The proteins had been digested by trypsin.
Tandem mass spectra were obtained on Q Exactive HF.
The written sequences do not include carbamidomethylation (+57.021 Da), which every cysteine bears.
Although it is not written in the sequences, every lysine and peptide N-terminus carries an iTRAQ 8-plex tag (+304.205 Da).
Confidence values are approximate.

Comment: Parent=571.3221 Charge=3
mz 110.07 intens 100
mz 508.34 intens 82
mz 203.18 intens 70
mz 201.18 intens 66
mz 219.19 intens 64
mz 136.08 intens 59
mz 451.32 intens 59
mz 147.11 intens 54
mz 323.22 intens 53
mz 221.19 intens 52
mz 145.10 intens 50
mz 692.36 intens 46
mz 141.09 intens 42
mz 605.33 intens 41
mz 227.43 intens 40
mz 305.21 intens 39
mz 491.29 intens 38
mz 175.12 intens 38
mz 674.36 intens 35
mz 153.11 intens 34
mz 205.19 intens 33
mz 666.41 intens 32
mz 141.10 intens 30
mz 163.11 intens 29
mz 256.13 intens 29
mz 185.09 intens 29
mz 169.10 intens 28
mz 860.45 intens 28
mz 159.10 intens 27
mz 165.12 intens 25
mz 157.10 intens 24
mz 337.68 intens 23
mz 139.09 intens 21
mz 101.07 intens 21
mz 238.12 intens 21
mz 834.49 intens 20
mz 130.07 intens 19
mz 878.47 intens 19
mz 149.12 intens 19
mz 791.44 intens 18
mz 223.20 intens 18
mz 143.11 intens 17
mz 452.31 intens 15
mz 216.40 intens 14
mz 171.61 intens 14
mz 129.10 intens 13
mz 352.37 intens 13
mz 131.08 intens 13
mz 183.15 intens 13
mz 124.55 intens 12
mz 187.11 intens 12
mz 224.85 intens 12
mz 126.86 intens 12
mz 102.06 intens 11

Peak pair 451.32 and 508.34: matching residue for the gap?
The difference is 57.02, which corresponds to glycine (G), residue mass 57.02.

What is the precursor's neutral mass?
That works out to 1710.944 Da: (m/z − 1.00728) × 3.

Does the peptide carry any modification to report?
No, nothing to report.

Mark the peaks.
451.32 is y1, 491.29 is b1, 508.34 is y2, 605.33 is b2, 666.41 is y4, 674.36 is b3-H2O, 692.36 is b3, 791.44 is b4, 834.49 is y6, 860.45 is b5-H2O, 878.47 is b5

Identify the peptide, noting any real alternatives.
WNSVSPASAGK
Confidence: 99%

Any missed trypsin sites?
Missed sites: 0.

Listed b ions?
b1, b2, b3, b4 and b5.

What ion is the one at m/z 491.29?
The signal at m/z 491.29 corresponds to b1, namely the first residue (W), charge 1+.